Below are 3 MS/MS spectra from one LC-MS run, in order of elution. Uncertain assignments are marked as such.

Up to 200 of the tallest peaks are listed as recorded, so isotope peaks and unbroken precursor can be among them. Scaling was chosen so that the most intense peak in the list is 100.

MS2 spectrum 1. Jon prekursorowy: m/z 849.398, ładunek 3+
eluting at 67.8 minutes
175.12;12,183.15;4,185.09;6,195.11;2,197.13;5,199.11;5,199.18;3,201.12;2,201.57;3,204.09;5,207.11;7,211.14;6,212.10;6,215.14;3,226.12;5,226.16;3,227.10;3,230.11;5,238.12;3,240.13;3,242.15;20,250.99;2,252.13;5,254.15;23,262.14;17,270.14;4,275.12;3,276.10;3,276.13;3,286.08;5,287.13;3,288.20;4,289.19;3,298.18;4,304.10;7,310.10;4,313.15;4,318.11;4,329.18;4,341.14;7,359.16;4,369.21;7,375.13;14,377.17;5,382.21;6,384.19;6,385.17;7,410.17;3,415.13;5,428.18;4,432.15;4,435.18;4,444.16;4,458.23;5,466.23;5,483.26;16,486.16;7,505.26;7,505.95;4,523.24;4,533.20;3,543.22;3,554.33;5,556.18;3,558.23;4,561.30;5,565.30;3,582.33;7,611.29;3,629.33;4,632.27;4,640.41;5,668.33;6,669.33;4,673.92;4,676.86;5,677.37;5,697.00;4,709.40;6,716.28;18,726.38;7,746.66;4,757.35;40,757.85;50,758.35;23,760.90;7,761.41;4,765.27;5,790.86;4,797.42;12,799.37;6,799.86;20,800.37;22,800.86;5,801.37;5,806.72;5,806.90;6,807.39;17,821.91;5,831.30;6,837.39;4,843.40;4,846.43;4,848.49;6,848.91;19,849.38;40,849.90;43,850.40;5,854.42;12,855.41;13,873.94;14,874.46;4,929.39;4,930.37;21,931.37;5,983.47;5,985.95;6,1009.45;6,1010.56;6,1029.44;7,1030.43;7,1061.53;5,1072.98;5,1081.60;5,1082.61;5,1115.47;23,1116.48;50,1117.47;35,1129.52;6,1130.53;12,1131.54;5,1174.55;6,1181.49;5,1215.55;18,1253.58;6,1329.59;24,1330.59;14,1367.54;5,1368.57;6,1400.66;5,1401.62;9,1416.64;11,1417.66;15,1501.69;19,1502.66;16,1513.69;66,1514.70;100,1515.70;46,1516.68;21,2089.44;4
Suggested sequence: GTLQC(+71.04)EASAVPSAEFQWYKDDK at M+2
Certainty: confident, 99%
Chemical formula: C112H166N28O38S
Bonds covered: 11 of 21
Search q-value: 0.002
Source protein: Neurotrimin (NTM, Q9P121)
Location: 239-260
Taxon: Homo sapiens
Measured neutral mass: 2545.172 Da (M+2 peak)
Fragment assignments:
262.14 y2
377.17 y3
505.26 y4
668.33 y5
854.42 y6
1129.52 y8
1329.59 y10
1416.64 y11
1513.69 y12
757.35 y12 2+
985.95 y17 2+
1072.98 y18 2+
1215.55 b12
359.16 y3-H2O
837.39 y6-NH3
254.15 b3-H2O
382.21 b4-H2O
212.10 internal ASA-H2O
230.11 internal ASA
329.18 internal ASAV
375.13 internal C(+71.04)EA
385.17 internal PSAE
432.15 internal QC(+71.04)E
435.18 internal SAEF
669.33 y5 iso1
757.85 y12 2+ iso1
758.35 y12 2+ iso2
855.41 y6 iso1
1130.53 y8 iso1
1131.54 y8 iso2
1330.59 y10 iso1
1417.66 y11 iso1
1514.70 y12 iso1
1515.70 y12 iso2

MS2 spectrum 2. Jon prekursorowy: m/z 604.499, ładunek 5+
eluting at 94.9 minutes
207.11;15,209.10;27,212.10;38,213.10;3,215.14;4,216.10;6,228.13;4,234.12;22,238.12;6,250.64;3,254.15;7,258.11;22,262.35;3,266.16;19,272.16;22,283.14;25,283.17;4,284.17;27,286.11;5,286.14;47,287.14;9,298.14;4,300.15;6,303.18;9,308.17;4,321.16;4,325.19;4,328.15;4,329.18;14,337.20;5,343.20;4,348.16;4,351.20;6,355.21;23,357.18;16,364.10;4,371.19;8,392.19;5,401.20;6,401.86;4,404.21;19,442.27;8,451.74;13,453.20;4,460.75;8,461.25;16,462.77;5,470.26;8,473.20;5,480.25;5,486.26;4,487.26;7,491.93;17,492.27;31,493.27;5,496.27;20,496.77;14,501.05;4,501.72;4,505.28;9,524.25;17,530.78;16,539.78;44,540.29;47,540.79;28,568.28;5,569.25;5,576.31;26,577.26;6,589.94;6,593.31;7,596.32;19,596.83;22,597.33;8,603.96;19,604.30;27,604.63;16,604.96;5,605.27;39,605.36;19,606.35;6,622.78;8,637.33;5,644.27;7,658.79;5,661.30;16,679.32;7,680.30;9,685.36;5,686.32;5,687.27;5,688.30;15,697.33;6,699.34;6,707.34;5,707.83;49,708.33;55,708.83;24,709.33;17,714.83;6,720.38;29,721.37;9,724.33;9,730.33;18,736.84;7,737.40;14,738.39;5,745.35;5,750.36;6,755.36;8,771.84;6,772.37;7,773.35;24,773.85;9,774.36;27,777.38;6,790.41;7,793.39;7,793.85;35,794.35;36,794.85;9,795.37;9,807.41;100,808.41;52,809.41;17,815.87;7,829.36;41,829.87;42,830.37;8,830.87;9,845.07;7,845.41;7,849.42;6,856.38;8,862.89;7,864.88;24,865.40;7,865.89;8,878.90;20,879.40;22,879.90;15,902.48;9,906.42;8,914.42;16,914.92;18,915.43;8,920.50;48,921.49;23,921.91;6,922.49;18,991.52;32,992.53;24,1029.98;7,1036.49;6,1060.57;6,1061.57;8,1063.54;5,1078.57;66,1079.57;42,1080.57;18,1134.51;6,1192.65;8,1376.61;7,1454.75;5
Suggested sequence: VADALTNAVAHVDDMPNALSALSDLHAHK with a sodium ion in place of a proton (+21.982 Da); the site is not settled
Certainty: probable, 90%
Source protein: Hemoglobin subunit alpha (HBA1, P69905)
Location: 63-91
Taxon: Homo sapiens
Measured neutral mass: 3017.459 Da
Fragment assignments:
284.17 y2
355.21 y3
492.27 y4
303.18 y5 2+
720.38 y6
807.41 y7
404.21 y7 2+
920.50 y8
460.75 y8 2+
991.52 y9
496.27 y9 2+
1078.57 y10
539.78 y10 2+
596.32 y11 2+
737.40 y14 2+
491.93 y14 3+
286.14 b3
357.18 b4
470.26 b5
685.36 b7
1063.54 b11
707.83 b14 2+
773.35 b15 2+
878.90 b17 2+
914.42 b18 2+
266.16 y2-H2O
337.20 y3-H2O
902.48 y8-H2O
451.74 y8-H2O 2+
487.26 y9-H2O 2+
530.78 y10-H2O 2+
329.18 a4
442.27 a5
209.10 internal AH
212.10 internal PN
215.14 internal LT
216.10 internal TN
254.15 internal ALS-H2O
258.11 internal ADA
272.16 internal ALS
283.14 internal PNA
300.15 internal DAL
308.17 internal VAH
343.20 internal ALSA
371.19 internal ADAL
401.20 internal DALT
213.10 internal PN iso1
287.14 b3 iso1
493.27 y4 iso1
496.77 y9 2+ iso1
540.29 y10 2+ iso1
540.79 y10 2+ iso2
596.83 y11 2+ iso1
597.33 y11 2+ iso2
708.33 b14 2+ iso1
708.83 b14 2+ iso2
709.33 b14 2+ iso3
773.85 b15 2+ iso1
808.41 y7 iso1
879.40 b17 2+ iso1
879.90 b17 2+ iso2
914.92 b18 2+ iso1
992.53 y9 iso1
1079.57 y10 iso1
1080.57 y10 iso2

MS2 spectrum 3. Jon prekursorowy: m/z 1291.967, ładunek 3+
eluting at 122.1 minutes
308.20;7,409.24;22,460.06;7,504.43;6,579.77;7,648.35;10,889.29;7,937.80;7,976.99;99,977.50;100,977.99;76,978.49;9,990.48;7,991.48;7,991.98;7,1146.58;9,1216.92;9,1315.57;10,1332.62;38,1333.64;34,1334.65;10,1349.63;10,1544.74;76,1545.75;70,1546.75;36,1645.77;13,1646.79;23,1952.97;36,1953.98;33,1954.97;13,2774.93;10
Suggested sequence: SNGLGPVMSGNTAYPVISC(+71.04)PPLTPDWGVQDVWSSLR at M+2
Certainty: possible, 50%
Alternative assignments: SN(+0.98)GLGPVMSGNTAYPVISC(+71.04)PPLTPDWGVQDVWSSLR at M+1 - unlikely, 10%; another sequence or form - possible, 40%
Measured neutral mass: 3872.879 Da (M+2 peak)
Fragment assignments, assuming the first:
648.35 y5
990.48 y8
1146.58 y10
1544.74 y13
1645.77 y14
1952.97 y17
976.99 y17 2+
1349.63 b14
308.20 internal PPL
409.24 internal PPLT
977.50 y17 2+ iso1
977.99 y17 2+ iso2
978.49 y17 2+ iso3
991.48 y8 iso1
1545.75 y13 iso1
1546.75 y13 iso2
1953.98 y17 iso1
1954.97 y17 iso2

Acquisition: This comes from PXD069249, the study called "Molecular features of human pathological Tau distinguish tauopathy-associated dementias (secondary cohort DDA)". Source organism: Homo sapiens. Brain homogenised, sarkosyl-insoluble fraction isolated, FASP digestion with trypsin, C18 desalting; nanoLC (120 min gradient, C18) on Q Exactive, label-free DDA with HCD. Sample details: material: brain tissue, Brodmann area 39; extract: sarkosyl-insoluble fraction; clinical group: Pick's disease. Peptides were generated by digestion with trypsin. The peptide ions were fragmented by HCD; the mass spectrometer was Q Exactive HF.